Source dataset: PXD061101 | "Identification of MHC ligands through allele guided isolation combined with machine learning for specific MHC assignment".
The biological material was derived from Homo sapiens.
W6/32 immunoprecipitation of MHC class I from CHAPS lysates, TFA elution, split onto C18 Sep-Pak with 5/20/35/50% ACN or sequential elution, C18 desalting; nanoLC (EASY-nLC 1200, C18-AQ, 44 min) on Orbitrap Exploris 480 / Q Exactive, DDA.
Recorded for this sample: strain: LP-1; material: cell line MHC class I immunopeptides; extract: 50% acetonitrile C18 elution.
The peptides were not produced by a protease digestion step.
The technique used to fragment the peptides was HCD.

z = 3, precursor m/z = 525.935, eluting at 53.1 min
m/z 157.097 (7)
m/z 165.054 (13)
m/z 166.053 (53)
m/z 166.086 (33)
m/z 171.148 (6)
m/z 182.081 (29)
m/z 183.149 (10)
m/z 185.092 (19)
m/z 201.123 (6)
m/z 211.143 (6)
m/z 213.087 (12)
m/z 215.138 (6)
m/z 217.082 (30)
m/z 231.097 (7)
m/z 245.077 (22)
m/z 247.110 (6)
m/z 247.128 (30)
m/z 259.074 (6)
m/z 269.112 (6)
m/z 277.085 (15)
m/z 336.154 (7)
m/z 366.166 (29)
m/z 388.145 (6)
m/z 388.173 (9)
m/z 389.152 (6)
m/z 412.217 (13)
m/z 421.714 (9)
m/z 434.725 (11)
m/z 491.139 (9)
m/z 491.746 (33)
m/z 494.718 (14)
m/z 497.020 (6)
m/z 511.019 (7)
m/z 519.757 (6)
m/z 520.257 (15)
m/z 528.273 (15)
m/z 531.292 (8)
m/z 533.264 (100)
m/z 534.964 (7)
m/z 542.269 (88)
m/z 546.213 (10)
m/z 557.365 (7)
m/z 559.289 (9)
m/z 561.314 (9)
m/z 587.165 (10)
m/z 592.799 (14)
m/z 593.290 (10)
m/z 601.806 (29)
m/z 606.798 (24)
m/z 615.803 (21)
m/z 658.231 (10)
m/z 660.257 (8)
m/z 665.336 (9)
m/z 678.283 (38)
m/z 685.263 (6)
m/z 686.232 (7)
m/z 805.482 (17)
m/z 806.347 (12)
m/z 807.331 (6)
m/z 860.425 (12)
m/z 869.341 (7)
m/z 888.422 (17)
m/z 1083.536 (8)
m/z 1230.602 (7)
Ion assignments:
247.128 y2+
434.725 b7++
491.746 b8++
520.257 parent-NH3+++
533.264 b9-H2O++
542.269 b9++
606.798 b10-H2O++
615.803 b10++
665.336 b11++
1083.536 b9+
1230.602 b10+
Suggested sequence: NAIRHFENTFVVE [90%]
Modified residues: none | Chemical formula: C71H106N20O21 | Share of listed intensity explained: 34% | Bond coverage: 5 of 12 | Protein: Integral membrane protein 2C (ITM2C, Q9NQX7) | Stretches of unproven order: N1-E7, V12-E13